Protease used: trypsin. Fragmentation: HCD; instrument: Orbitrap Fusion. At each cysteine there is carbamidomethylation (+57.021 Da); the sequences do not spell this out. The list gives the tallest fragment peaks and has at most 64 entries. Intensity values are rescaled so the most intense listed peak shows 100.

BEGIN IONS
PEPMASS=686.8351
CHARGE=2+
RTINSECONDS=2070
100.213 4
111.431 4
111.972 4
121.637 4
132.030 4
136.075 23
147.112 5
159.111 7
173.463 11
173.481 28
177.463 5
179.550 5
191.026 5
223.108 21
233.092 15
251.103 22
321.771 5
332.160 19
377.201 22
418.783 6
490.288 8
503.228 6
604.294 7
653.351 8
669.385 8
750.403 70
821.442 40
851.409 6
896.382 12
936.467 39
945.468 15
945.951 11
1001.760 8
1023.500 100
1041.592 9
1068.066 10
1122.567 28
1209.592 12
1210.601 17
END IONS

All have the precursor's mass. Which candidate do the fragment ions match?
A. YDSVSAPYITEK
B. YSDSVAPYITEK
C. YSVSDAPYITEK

Option C, YSVSDAPYITEK. b and y ions matched in the spectrum: 7 for A, 9 for B and 11 for C.

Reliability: very high, 99%
Assignments:
y9 1023.500
y6 750.403
y7 821.442
y8 936.467
y10 1122.567
Imm-Y 136.075
y3 377.201
b2 251.103
a2 223.108
b3-H2O 332.160
y11 iso1 1210.601
b2-H2O 233.092
y11 1209.592
y4 490.288
y5 653.351
int(PYITE) 604.294
y1 147.112